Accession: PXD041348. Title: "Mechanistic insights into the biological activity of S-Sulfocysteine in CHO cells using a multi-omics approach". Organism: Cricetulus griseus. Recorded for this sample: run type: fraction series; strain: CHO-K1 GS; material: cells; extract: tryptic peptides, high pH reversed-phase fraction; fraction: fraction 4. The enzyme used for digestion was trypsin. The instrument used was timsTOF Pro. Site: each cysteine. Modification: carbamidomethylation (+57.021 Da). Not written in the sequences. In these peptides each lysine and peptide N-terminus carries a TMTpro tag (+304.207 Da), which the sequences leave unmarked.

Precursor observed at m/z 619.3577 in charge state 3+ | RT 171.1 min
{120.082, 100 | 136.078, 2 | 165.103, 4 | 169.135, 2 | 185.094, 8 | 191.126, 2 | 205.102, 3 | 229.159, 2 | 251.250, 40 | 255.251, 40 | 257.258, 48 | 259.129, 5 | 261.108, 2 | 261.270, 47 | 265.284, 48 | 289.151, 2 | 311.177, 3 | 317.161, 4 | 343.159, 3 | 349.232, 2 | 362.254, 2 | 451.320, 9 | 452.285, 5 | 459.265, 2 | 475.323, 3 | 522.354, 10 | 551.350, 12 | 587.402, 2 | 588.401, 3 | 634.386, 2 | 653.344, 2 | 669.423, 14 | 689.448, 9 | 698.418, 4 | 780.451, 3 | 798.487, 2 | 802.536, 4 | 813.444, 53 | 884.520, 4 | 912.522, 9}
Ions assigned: y1 at 451.320; y2 at 522.354; y3 at 669.423; b1 at 452.285; b2 at 551.350; b3 at 698.418; b4 at 813.444; b5 at 912.522; y4-17 at 780.451; a5 at 884.520; imm(F) at 120.082
Best hit: FVFDVFQFAK (almost certain)
Mods: only the fixed ones; Chemical formula: C80[13C]14H136N14[15N]4O20; Calculated mass: 1855.0529 Da; Error: -0.9 ppm; Matched intensity: 43%; Stretches of unproven order: F6-Q7